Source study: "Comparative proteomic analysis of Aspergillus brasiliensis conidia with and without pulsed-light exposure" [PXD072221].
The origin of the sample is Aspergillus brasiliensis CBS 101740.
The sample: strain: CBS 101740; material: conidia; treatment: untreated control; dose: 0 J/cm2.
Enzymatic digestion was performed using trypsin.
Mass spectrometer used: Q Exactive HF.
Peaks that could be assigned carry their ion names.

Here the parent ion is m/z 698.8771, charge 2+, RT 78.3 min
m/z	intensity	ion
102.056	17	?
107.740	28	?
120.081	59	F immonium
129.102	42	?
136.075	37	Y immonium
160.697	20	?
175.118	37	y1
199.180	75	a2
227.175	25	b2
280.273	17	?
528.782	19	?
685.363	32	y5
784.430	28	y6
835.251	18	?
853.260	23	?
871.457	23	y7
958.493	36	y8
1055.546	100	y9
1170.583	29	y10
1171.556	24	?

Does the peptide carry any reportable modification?
No, none.

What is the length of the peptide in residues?
12 residues in total.

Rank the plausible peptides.
LIDPSSVSYIFR (very high)

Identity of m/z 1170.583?
mz=1170.583; ion=y10; description=the last 10 residues (DPSSVSYIFR), charge 1+

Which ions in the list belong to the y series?
y1, y5, y6, y7, y8, y9 and y10.